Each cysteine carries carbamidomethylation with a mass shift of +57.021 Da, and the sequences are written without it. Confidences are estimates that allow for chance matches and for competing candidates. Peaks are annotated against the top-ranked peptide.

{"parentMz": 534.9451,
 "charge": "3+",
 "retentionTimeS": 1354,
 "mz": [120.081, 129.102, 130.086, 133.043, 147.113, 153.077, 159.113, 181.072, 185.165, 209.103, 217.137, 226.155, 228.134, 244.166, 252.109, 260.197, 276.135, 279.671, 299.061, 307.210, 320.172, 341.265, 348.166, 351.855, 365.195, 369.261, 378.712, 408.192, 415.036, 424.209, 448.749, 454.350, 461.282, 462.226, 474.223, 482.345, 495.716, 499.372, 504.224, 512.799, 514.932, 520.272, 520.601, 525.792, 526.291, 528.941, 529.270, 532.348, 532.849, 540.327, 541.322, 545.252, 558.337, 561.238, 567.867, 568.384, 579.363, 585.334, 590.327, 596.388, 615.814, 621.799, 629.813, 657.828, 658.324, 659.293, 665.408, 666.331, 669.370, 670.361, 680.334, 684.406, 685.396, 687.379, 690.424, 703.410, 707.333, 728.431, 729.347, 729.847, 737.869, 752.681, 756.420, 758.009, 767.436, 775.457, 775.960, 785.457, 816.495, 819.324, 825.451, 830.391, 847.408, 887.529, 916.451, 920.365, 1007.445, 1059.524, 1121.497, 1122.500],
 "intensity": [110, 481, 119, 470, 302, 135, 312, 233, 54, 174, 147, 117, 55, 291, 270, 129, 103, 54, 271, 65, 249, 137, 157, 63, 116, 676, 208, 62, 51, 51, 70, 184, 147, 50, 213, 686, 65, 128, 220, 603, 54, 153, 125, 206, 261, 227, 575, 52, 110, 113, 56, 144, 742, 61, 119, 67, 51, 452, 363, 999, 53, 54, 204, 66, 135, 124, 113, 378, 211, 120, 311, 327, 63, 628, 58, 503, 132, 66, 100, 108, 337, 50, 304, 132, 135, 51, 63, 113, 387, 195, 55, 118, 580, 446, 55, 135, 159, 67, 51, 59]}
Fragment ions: 147.113 = y1 +K, 244.166 = y2 +P, 558.337 = y5 +GRT, 279.671 = y5++, 687.379 = y6 +E, 847.408 = y7 +C, 424.209 = y7++, 1007.445 = y8 +C, 504.224 = y8++, 369.261 = b3 +RVI, 482.345 = b4 +L, 596.388 = b5 +N, 756.420 = b6 +C, 378.712 = b6++, 916.451 = b7 +C, 629.813 = b10++ +EGR, 680.334 = b11++ +T, 129.102 = y1-H2O, 130.086 = y1-NH3, 226.155 = y2-H2O, 540.327 = y5-H2O, 669.370 = y6-H2O, 830.391 = y7-NH3, 120.081 = b2-NH3++, 579.363 = b5-NH3, 341.265 = a3, 454.350 = a4, 528.941 = p-H2O+++, 529.270 = p-NH3+++, 228.134 = int. LN, 133.043 = imm C(cam)
Proposed peptide: RVILNCCEGRTPK
Chance of being right: 0.99
Calculated monoisotopic mass: 1601.8130 Da | Precursor mass error: +0.3 ppm | Bond coverage: 9 of 12 | From protein: Zinc finger and BTB domain-containing protein 40 (ZBTB40, Q9NUA8) | Position in protein: 389-401 | Protein's organism: Homo sapiens | Measured neutral mass: 1601.813 Da

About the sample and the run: Taxon: Homo sapiens. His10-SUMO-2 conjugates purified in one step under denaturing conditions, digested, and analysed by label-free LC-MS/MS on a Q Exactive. Experimental condition: strain: U2OS; treatment: untreated; time: 0 h; extract: His10-SUMO-2 conjugate purification (denaturing). Protease: trypsin. Frag. method: HCD.